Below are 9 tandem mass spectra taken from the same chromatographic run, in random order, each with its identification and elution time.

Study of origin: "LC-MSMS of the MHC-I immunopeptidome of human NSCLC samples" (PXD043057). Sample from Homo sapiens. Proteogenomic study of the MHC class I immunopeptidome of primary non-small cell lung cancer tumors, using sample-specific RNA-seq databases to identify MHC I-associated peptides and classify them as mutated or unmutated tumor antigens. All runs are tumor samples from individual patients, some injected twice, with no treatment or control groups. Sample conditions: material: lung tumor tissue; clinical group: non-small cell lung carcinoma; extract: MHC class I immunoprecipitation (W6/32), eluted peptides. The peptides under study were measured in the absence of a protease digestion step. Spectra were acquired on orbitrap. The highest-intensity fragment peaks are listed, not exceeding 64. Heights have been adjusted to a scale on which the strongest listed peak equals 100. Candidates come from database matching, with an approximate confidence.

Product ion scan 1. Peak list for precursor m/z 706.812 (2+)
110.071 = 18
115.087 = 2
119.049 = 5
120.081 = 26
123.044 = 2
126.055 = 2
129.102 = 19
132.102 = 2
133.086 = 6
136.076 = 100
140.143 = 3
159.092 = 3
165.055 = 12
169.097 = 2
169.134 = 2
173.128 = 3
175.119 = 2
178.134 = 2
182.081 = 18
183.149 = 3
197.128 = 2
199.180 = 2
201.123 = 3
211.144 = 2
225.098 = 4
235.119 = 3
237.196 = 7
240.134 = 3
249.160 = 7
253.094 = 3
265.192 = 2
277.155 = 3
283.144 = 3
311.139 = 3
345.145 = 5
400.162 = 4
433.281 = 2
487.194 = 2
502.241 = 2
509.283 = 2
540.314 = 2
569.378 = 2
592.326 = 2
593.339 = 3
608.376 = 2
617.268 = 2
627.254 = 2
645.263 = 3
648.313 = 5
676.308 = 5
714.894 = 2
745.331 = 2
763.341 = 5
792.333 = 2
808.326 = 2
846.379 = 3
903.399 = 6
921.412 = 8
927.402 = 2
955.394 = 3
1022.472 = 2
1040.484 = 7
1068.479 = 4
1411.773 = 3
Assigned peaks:
mz,ion
182.081,y_1 +Y
345.145,y_2 +Y
277.155,b_2 +LY
676.308,b_5 +FDH
763.341,b_6 +S
921.412,b_8 +TG
1068.479,b_9 +F
745.331,b_6-H2O
846.379,b_7-H2O
903.399,b_8-H2O
249.160,a_2
648.313,a_5
1040.484,a_9
225.098,internal HS
253.094,internal DH
283.144,internal YF-CO
311.139,internal YF
400.162,internal FDH
487.194,internal FDHS
110.071,imm H
120.081,imm F
136.076,imm Y
Rank 1: LYFDHSTGFYY
Posterior probability: 99%
RT (min): 63.3

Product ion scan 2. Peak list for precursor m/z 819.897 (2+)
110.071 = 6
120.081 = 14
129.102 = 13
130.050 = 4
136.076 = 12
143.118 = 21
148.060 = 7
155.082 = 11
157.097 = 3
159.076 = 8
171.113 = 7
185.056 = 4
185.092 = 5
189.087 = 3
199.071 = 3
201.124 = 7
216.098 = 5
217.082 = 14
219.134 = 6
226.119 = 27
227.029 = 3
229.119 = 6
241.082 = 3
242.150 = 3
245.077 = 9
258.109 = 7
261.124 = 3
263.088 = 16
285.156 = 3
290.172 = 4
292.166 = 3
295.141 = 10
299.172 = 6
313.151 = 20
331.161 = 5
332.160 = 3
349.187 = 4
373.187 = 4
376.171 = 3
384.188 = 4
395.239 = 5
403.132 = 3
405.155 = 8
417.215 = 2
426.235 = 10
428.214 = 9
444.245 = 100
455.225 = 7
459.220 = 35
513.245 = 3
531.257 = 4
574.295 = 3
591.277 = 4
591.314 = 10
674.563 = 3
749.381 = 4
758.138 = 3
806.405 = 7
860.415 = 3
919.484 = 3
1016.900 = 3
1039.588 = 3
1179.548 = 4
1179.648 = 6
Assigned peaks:
mz,ion
148.060,y_1 +E
263.088,y_2 +D
376.171,y_3 +L
171.113,b_2 +GL
299.172,b_3 +Q
428.214,b_4 +E
591.277,b_5 +Y
806.405,b_7 +KS
919.484,b_8 +L
130.050,y_1-H2O
245.077,y_2-H2O
143.118,a_2
136.076,imm Y
Rank 1: GLQEYKSLQSELDE
Posterior probability: 99%
RT (min): 51.8

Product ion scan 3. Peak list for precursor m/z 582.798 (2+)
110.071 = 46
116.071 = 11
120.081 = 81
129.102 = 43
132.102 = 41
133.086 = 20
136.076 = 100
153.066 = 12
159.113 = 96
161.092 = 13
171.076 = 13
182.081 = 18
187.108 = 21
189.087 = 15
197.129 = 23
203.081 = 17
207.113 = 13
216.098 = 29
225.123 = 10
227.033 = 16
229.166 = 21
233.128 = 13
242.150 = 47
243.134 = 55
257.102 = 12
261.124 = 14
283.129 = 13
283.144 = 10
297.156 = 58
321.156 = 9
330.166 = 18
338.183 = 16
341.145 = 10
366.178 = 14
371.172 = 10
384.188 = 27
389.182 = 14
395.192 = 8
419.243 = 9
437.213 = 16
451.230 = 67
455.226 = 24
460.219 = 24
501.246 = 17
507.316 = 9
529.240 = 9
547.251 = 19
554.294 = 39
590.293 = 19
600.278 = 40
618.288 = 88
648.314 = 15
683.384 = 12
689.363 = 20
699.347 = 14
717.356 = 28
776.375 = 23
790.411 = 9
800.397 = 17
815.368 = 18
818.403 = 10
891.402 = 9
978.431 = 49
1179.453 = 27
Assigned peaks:
mz,ion
132.102,y_1 +L
261.124,b_2 +YP
389.182,b_3 +Q
460.219,b_4 +A
547.251,b_5 +S
618.288,b_6 +A
717.356,b_7 +V
818.403,b_8 +T
242.150,y_2-H2O
243.134,y_2-NH3
330.166,y_3-NH3
371.172,b_3-H2O
529.240,b_5-H2O
600.278,b_6-H2O
699.347,b_7-H2O
800.397,b_8-H2O
233.128,a_2
590.293,a_6
689.363,a_7
790.411,a_8
297.156,internal PQA
384.188,internal PQAS
455.226,internal PQASA
554.294,internal PQASAV
136.076,imm Y
Rank 1: YPQASAVTSQL
Posterior probability: 99%
RT (min): 45.7

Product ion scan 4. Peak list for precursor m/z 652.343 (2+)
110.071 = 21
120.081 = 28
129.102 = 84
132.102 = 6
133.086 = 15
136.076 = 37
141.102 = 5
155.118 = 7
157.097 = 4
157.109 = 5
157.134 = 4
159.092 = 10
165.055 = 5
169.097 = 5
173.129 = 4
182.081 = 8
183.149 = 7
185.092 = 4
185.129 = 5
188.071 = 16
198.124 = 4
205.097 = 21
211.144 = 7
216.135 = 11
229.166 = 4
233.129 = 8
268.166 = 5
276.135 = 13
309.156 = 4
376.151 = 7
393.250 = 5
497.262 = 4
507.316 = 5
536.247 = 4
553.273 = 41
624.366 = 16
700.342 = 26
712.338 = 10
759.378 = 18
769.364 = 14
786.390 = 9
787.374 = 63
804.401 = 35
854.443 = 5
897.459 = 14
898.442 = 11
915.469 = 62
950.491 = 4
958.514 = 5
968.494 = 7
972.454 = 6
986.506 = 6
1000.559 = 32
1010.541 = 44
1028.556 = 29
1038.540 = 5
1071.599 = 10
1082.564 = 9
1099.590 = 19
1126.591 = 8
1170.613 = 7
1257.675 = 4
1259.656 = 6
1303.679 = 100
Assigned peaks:
mz,ion
205.097,y_1 +W
276.135,y_2 +A
553.273,b_5
700.342,b_6 +F
787.374,b_7 +S
915.469,b_8 +K
1028.556,b_9 +I
1099.590,b_10 +A
536.247,b_5-NH3
769.364,b_7-H2O
897.459,b_8-H2O
898.442,b_8-NH3
1010.541,b_9-H2O
1082.564,b_10-NH3
759.378,a_7
1000.559,a_9
1071.599,a_10
1303.679,parent
157.097,internal PS-CO
157.134,internal IA-CO
185.092,internal PS
185.129,internal IA
198.124,internal SK-H2O
216.135,internal SK
120.081,imm F
159.092,imm W
Rank 1: RPSPDFSKIAW
Posterior probability: 99%
RT (min): 58.0

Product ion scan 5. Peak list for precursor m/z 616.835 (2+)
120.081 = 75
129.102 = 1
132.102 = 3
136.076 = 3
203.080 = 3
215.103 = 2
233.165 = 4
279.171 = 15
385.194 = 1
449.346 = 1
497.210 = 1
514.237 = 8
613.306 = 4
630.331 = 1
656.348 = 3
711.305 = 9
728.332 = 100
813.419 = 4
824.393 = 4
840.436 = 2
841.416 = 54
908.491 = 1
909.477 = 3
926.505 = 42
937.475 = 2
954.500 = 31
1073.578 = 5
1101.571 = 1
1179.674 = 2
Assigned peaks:
mz,ion
132.102,y_1 +L
279.171,y_2 +F
385.194,b_3 +RNN
514.237,b_4 +E
613.306,b_5 +V
728.332,b_6 +D
841.416,b_7 +L
954.500,b_8 +L
1101.571,b_9 +F
497.210,b_4-NH3
711.305,b_6-NH3
824.393,b_7-NH3
937.475,b_8-NH3
813.419,a_7
926.505,a_8
1073.578,a_9
215.103,internal VD
120.081,imm F
Rank 1: RNNEVDLLFL
Posterior probability: 99%
RT (min): 81.6

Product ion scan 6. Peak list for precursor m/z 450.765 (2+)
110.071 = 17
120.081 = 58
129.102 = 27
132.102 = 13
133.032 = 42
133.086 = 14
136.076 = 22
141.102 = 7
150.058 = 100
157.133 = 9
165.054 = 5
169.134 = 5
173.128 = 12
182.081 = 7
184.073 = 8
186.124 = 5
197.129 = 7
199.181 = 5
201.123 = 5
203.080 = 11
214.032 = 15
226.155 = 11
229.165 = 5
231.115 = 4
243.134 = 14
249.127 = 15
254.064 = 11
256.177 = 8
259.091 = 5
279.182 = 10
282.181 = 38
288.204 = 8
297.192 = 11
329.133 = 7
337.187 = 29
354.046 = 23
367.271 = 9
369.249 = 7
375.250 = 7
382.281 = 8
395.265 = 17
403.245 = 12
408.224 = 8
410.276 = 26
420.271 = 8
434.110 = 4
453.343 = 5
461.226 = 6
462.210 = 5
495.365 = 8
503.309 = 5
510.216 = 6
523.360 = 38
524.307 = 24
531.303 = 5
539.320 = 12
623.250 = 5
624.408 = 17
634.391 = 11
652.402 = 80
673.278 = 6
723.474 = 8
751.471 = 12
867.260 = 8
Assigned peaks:
mz,ion
150.058,y_1 +M
249.127,y_2 +V
226.155,b_2 +KP
297.192,b_3 +A
410.276,b_4 +L
523.360,b_5 +L
652.402,b_6 +E
751.471,b_7 +V
231.115,y_2-H2O
279.182,b_3-H2O
197.129,b_4-NH3^2
634.391,b_6-H2O
382.281,a_4
495.365,a_5
624.408,a_6
723.474,a_7
282.181,internal PAL
395.265,internal PALL
524.307,internal PALLE
Rank 1: KPALLEVM
Posterior probability: 99%
RT (min): 59.8

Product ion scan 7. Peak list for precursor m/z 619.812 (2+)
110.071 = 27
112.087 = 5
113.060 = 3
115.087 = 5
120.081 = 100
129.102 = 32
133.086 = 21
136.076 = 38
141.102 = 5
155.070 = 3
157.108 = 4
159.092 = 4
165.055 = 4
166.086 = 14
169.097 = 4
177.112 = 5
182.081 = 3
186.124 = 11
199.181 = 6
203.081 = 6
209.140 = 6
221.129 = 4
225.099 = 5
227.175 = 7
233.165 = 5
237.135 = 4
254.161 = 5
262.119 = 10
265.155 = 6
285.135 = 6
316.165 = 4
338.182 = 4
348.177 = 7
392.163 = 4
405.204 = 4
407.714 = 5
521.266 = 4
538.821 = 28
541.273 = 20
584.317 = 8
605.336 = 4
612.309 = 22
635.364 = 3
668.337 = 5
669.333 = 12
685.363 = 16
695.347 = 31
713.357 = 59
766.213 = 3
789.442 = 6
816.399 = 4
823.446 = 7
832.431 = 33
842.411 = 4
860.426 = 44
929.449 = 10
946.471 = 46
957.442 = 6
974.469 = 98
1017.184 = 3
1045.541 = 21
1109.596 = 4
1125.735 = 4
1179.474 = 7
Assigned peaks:
mz,ion
166.086,y_1 +F
265.155,y_2 +V
254.161,b_2 +RP
541.273,b_5 +ASE
612.309,b_6 +A
713.357,b_7 +T
860.426,b_8 +F
974.469,b_9 +N
237.135,b_2-NH3
695.347,b_7-H2O
348.177,b_7-H2O^2
842.411,b_8-H2O
957.442,b_9-NH3
584.317,a_6
685.363,a_7
832.431,a_8
946.471,a_9
141.102,internal PA-CO
169.097,internal PA
262.119,internal FN
112.087,imm R-NH3
120.081,imm F
Rank 1: RPASEATFNVF
Posterior probability: 99%
RT (min): 60.2

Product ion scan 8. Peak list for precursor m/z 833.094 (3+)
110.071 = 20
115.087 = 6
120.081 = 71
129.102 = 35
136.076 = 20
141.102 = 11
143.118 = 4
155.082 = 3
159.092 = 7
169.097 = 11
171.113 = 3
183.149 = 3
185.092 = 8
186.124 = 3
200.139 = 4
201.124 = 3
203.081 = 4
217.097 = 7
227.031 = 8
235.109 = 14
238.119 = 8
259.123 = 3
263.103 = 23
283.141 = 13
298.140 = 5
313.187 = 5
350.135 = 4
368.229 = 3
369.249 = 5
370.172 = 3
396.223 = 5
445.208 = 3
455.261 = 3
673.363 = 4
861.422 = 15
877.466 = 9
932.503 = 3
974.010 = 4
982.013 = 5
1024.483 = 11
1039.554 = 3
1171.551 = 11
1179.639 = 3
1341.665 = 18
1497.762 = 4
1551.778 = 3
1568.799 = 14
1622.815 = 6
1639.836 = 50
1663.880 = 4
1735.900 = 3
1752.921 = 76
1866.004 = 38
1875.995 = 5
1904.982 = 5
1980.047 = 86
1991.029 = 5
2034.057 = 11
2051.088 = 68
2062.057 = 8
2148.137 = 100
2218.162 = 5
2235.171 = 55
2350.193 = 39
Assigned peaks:
mz,ion
673.363,y_7
861.422,y_9 +GM
1024.483,y_10 +Y
1171.551,y_11 +F
1341.665,y_13 +GI
1497.762,y_14 +R
1568.799,y_15 +A
1639.836,y_16 +A
1752.921,y_17 +I
1866.004,y_18 +L
1980.047,y_19 +N
2051.088,y_20 +A
2148.137,y_21 +P
2235.171,y_22 +S
2350.193,y_23 +D
263.103,b_2 +FD
350.135,b_3 +S
313.187,y_4-H2O
1551.778,y_15-NH3
1622.815,y_16-NH3
1735.900,y_17-NH3
982.013,y_19-NH3^2
235.109,a_2
141.102,internal PA-CO
143.118,internal GI-CO
169.097,internal PA
171.113,internal GI
185.092,internal SP
283.141,internal PAN
369.249,internal LIAA
370.172,internal SPAN
396.223,internal PANL
120.081,imm F
136.076,imm Y
Rank 1: FDSPANLIAARGIFYGMARDAGLA
Posterior probability: 99%
RT (min): 88.2

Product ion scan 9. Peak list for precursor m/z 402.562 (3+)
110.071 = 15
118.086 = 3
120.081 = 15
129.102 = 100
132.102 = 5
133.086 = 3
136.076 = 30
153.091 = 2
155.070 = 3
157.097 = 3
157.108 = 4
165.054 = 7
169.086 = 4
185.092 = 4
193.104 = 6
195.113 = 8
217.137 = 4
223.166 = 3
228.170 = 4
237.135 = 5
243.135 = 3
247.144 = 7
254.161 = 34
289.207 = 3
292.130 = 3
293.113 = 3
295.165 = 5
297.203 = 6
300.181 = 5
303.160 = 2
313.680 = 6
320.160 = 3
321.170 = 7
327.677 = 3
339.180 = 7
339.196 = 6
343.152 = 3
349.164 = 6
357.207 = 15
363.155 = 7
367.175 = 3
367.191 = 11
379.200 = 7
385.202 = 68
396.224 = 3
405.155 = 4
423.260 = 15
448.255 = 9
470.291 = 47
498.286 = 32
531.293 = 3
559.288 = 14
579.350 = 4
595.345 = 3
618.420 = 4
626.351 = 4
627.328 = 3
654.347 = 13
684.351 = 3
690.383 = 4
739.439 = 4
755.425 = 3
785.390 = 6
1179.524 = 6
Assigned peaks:
mz,ion
132.102,y_1 +L
295.165,y_2 +Y
423.260,y_3 +K
579.350,y_5 +GV
254.161,b_2 +RP
385.202,b_3 +M
193.104,b_3^2
498.286,b_4 +L
627.328,b_5 +E
684.351,b_6 +G
690.383,y_6-H2O
237.135,b_2-NH3
367.191,b_3-H2O
357.207,a_3
470.291,a_4
448.255,internal GVKY
136.076,imm Y
Rank 1: RPMLEGVKYL
Posterior probability: 99%
RT (min): 54.0